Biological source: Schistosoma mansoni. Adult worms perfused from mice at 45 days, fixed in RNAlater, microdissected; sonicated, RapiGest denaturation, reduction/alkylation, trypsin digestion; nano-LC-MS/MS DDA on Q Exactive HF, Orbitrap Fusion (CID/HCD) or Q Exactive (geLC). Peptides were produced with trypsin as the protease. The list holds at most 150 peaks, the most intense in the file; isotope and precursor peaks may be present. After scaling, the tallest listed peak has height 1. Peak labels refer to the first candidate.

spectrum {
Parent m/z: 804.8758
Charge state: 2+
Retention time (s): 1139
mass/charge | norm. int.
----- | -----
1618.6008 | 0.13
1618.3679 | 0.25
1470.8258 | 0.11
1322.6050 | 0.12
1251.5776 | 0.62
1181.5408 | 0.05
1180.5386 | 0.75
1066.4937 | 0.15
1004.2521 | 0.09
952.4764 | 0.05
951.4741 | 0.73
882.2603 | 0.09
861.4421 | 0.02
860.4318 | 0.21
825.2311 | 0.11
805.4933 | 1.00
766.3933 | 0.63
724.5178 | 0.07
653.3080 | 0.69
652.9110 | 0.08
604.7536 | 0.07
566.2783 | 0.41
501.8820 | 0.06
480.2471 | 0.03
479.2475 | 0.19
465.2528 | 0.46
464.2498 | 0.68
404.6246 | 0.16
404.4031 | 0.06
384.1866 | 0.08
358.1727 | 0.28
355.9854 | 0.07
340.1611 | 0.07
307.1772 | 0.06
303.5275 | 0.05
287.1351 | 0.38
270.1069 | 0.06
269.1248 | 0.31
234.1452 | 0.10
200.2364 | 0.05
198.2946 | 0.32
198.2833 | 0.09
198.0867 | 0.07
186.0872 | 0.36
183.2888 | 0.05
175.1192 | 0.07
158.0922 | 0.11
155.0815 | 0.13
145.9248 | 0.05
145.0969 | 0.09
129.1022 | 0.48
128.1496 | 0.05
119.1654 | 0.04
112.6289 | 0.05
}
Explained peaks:
  234.1452 y2 +SK
  479.2475 y5 +GST
  566.2783 y6 +S
  653.3080 y7 +S
  766.3933 y8 +L
  951.4741 y10 +GQ
  1066.4937 y11 +D
  1180.5386 y12 +N
  1251.5776 y13 +A
  1322.6050 y14 +A
  287.1351 b3 +ATN
  358.1727 b4 +A
  129.1022 y1-H2O
  155.0815 b2-H2O
  269.1248 b3-H2O
  270.1069 b3-NH3
  340.1611 b4-H2O
  145.0969 a2
  158.0922 internal NA-CO
  186.0872 internal NA
  480.2471 y5 isotope
  952.4764 y10 isotope
  1181.5408 y12 isotope
Top hit: ATNAANDGQLSSGSTSK
Chance of being right: 0.99
Modifications: none
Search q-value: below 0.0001
Neutral mass: 1607.737 Da